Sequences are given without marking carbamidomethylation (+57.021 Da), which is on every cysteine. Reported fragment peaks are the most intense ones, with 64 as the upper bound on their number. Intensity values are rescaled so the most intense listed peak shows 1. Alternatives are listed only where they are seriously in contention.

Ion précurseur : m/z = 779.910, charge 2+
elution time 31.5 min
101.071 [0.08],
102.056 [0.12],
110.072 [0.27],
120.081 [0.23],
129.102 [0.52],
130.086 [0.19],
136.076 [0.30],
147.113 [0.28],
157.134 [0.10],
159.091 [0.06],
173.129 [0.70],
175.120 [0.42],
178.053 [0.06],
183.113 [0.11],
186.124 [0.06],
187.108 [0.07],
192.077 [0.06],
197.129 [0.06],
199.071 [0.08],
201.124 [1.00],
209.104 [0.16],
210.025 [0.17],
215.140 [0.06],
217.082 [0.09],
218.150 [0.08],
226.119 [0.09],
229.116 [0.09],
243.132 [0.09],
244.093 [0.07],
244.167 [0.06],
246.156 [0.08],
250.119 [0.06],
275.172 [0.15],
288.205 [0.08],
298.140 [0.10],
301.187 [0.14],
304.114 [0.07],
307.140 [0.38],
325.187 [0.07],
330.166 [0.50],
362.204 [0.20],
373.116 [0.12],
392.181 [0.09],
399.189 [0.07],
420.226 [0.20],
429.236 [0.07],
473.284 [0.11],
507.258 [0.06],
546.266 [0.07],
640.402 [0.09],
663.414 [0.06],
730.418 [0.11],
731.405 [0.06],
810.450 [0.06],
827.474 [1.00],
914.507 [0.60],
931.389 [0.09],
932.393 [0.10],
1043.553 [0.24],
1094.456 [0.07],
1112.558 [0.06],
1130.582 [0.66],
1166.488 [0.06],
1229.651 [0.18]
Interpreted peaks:
  827.474 y8+
  201.124 b2+
  173.129 a2+
  1130.582 y11+
  914.507 y9+
  330.166 b3+
  175.120 y1+
  1043.553 y10+
  1229.651 y12+
  102.056 imm. E
  183.113 b2-H2O+
  730.418 y7+
  473.284 y4+
  217.082 int(SE)
  243.132 int(LE)
  101.071 imm. Q
  246.156 y2+
  199.071 int(SE-H2O)
  187.108 int(VS)
  304.114 int(SES)
  429.236 b4+
  215.140 int(LE-CO)
  810.450 y8-NH3+
Leading candidate: SLEVSESPGSIQVAR
Estimated confidence: high, 99%
Also possible: none in contention
PTMs: none; Formula: C65H111N19O25; Explained intensity: 55%; Backbone bonds with an ion: 10 of 14; Protein match: Immunoglobulin superfamily member 11 (IGSF11, Q5DX21); Position in protein: 22-36; Measured neutral mass: 1557.805 Da

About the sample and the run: The sample derives from Homo sapiens. Conditions of this sample: material: ejaculated spermatozoa. Dissociation method: HCD.